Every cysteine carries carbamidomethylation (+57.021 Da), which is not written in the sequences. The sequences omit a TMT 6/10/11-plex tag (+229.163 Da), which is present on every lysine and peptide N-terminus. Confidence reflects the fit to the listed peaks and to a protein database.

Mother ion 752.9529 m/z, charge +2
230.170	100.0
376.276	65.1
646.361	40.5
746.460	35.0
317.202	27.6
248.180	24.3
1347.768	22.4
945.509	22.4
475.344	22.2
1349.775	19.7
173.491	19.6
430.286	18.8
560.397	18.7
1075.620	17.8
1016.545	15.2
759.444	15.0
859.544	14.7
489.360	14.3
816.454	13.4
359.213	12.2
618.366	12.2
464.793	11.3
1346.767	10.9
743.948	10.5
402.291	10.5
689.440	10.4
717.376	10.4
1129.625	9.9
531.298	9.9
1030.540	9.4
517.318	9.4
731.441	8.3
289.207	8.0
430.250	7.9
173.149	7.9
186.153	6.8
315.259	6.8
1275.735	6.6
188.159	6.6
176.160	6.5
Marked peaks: 230.170 = cleaved tag, 289.207 = a1, 317.202 = b1, 376.276 = y1, 402.291 = a2, 430.286 = b2, 489.360 = y2, 517.318 = b3, 560.397 = y3, 618.366 = a4, 646.361 = b4, 689.440 = y4, 743.948 = precursor-18^2+, 746.460 = y5, 759.444 = b5, 859.544 = y6, 945.509 = b7, 1016.545 = b8, 1075.620 = y8, 1129.625 = b9
Rank 1: SISEIGEALK
Est. probability: 0.99
Formula: C61[13C]8H119N13[15N]2O21
Mass error: -0.1 ppm
Intensity explained: 66%
Cleavages seen: 9 of 9
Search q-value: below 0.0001
Measured neutral mass: 1503.891 Da
Stretches of unproven order: none

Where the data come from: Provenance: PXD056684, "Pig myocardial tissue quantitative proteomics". Sample: Sus scrofa domesticus. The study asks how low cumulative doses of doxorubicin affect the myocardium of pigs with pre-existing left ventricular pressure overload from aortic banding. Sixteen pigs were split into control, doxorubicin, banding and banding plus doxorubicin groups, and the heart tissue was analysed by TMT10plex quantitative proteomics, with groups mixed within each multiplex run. Sample details: strain: Large White; material: myocardial tissue. Digest: trypsin. Run on Orbitrap Fusion, fragmented with HCD.